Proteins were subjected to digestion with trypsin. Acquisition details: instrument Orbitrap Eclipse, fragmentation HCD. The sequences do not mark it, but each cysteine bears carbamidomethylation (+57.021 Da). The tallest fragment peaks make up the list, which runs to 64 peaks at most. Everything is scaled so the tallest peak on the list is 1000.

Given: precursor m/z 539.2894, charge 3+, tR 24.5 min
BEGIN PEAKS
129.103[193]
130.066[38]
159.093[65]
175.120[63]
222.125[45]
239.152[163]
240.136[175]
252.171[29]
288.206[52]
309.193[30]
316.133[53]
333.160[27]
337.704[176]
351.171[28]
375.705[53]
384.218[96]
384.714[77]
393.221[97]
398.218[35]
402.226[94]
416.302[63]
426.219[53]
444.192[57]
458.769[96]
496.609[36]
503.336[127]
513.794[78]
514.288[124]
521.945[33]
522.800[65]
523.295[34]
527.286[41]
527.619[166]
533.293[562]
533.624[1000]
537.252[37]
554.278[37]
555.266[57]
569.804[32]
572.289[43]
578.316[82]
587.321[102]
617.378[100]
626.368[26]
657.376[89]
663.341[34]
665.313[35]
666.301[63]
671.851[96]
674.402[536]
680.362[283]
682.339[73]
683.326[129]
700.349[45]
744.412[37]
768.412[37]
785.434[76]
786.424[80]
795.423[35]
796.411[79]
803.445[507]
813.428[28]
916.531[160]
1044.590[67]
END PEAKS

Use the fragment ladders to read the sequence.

The uncharged mass of the precursor at m/z 539.2894 (3+) is 1614.846 Da.

y ions: C-terminus first, starting mass water plus a proton (19.018):
y1 175.120: +156.102 = R
y2 288.206: +113.086 = L/I
y3 416.302: +128.096 = K
y4 503.336: +87.034 = S
y5 617.378: +114.042 = N
y6 674.402: +57.024 = G
y7 803.445: +129.043 = E
y8 916.531: +113.086 = L/I
y9 1044.590: +128.059 = Q
Interval from the last y ion to the full peptide (MH+): 571.26 = residues not identified by this step

Series: b; read from: N-terminus; start: a proton (1.007):
b ion 572.289: +571.282 = residues not identified by this step
b ion 700.349: +128.060 = Q
b ion 813.428: +113.079 = L/I

What the steps support is <571.282>QLEGNSKLR; they leave the rest open. L = Leu or Ile.

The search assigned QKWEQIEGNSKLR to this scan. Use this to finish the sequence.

QKWE accounts for the 571.282 gap (calc. 571.275).
Its calculated mass is 1614.848 Da, and the precursor gives 1614.846.

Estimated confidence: 99%
Peak assignments:
m/z 175.120: y1
m/z 288.206: y2
m/z 416.302: y3
m/z 503.336: y4
m/z 252.171: y4(2+)
m/z 617.378: y5
m/z 309.193: y5(2+)
m/z 674.402: y6
m/z 337.704: y6(2+)
m/z 803.445: y7
m/z 402.226: y7(2+)
m/z 916.531: y8
m/z 458.769: y8(2+)
m/z 1044.590: y9
m/z 522.800: y9(2+)
m/z 587.321: y10(2+)
m/z 680.362: y11(2+)
m/z 744.412: y12(2+)
m/z 496.609: y12(3+)
m/z 222.125: b3(2+)
m/z 572.289: b4
m/z 700.349: b5
m/z 813.428: b6
m/z 657.376: y6-NH3
m/z 785.434: y7-H2O
m/z 786.424: y7-NH3
m/z 393.221: y7-H2O(2+)
m/z 513.794: y9-H2O(2+)
m/z 514.288: y9-NH3(2+)
m/z 578.316: y10-H2O(2+)
m/z 671.851: y11-NH3(2+)
m/z 239.152: b2-H2O
m/z 240.136: b2-NH3
m/z 426.219: b3-NH3
m/z 554.278: b4-H2O
m/z 555.266: b4-NH3
m/z 682.339: b5-H2O
m/z 683.326: b5-NH3
m/z 795.423: b6-H2O
m/z 796.411: b6-NH3
m/z 398.218: b6-H2O(2+)
m/z 533.293: precursor-H2O(3+)
m/z 533.624: precursor-NH3(3+)
m/z 316.133: int(WE)
m/z 444.192: int(WEQ)
m/z 159.093: Imm-W